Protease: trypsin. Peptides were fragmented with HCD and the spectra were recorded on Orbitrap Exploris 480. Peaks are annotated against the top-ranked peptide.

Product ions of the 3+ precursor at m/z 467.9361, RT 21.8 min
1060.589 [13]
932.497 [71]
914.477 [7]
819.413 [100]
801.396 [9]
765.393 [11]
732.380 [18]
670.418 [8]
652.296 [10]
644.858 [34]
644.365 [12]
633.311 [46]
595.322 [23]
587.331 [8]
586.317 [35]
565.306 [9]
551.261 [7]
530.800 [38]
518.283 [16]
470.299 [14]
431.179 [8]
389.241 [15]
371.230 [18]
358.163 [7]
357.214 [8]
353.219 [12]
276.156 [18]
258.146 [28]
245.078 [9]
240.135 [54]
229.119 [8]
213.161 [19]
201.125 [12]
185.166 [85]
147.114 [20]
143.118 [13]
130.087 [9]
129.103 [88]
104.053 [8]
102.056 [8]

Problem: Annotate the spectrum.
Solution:
147.114: y1+
276.156: y2+
389.241: y3+
518.283: y4+
633.311: y5+
732.380: y6+
819.413: y7+
932.497: y8+
1060.589: y9+
530.800: y9++
595.322: y10++
644.858: y11++
213.161: b2+
470.299: b4+
670.418: b6+
129.103: y1-H2O+
130.087: y1-NH3+
258.146: y2-H2O+
371.230: y3-H2O+
801.396: y7-H2O+
586.317: y10-H2O++
185.166: a2+
201.125: internal-IS
229.119: internal-VE
245.078: internal-DE
357.214: internal-VEK
358.163: internal-DEI
431.179: internal-SVDE
102.056: imm. E

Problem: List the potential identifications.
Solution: LVEKISVDEIEK
Certainty: firm, 99%

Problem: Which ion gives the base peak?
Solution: What appears at m/z 819.413 is y7+, namely the last 7 residues (SVDEIEK), charge 1+.

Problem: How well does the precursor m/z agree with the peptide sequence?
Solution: Calculation gives m/z 467.9327, hence an error of +7.3 ppm.